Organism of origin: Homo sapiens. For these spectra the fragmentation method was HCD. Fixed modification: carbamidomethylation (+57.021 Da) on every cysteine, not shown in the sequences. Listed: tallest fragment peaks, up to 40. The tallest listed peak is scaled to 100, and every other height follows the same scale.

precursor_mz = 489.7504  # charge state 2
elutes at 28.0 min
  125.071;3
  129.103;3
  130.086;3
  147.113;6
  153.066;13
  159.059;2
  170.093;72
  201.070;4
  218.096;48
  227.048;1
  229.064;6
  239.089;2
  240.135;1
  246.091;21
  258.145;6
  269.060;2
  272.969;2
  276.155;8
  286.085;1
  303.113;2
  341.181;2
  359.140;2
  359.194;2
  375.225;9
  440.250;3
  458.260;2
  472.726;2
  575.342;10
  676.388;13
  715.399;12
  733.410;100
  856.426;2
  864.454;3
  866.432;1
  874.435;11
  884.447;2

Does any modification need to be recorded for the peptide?
No.

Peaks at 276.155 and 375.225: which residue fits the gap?
With a residue mass of 99.068, valine (V) matches the gap of 99.070.

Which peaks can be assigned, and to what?
147.11 = y1; 276.16 = y2; 375.23 = y3; 575.34 = y5; 676.39 = y6; 733.41 = y7; 864.45 = y8; 246.09 = b2; 303.11 = b3; 129.10 = y1-H2O; 130.09 = y1-NH3; 258.15 = y2-H2O; 715.40 = y7-H2O; 229.06 = b2-NH3; 286.09 = b3-NH3; 218.10 = a2; 359.19 = int(GTSI)

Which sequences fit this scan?
NMGTSIVEK (almost certain, 99%)

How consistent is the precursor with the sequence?
Expected m/z 489.7499; deviation +1.1 ppm.

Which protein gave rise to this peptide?
Beta,beta-carotene 15,15'-dioxygenase (BCO1, Q9HAY6), residues 183 to 191.

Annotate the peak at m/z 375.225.
That's y3 at m/z 375.225, in other words the last 3 residues (VEK), charge 1+.

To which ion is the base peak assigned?
You are looking at y7 at m/z 733.410, which corresponds to the last 7 residues (GTSIVEK), charge 1+.